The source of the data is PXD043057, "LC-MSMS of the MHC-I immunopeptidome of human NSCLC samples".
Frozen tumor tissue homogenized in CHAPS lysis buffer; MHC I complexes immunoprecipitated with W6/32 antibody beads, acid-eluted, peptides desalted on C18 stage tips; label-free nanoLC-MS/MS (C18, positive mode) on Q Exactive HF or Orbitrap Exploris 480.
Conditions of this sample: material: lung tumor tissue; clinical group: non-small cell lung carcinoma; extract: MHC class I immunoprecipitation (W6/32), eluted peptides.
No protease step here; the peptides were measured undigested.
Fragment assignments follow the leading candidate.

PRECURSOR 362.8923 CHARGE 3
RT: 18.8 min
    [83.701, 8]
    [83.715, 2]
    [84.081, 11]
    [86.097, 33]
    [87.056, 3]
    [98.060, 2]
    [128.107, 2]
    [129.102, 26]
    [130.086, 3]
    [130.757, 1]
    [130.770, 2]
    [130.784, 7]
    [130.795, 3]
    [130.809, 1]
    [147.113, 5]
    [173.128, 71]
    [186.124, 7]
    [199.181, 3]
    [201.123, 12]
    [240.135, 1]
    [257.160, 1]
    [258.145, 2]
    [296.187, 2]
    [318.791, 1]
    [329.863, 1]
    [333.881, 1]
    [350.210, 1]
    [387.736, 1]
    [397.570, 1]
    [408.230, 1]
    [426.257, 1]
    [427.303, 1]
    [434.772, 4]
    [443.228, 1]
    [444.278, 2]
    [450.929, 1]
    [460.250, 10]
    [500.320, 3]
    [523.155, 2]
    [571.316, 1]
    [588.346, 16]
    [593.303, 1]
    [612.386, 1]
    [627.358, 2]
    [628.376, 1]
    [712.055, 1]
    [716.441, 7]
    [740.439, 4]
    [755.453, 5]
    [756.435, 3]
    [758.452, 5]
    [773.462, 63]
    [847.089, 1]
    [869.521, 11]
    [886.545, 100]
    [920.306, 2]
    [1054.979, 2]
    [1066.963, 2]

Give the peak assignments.
- y_1, 147.11
- y_4, 460.25
- y_5, 588.35
- y_6, 716.44
- y_7, 773.46
- y_8, 886.55
- y_8^3+, 296.19
- y_9^2+, 500.32
- y_9^3+, 333.88
- b_2, 201.12
- y_1-18, 129.10
- y_1-17, 130.09
- y_2-18, 257.16
- y_2-17, 258.15
- y_4-17, 443.23
- y_5-17, 571.32
- y_6-17^2+, 350.21
- y_7-17, 756.44
- y_8-17, 869.52
- a_2, 173.13
- internal GK, 186.12
- internal IGKK, 427.30
- K-17 immonium, 84.08
- L/I immonium, 86.10

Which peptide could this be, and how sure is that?
SLIGKKGQQK [99%]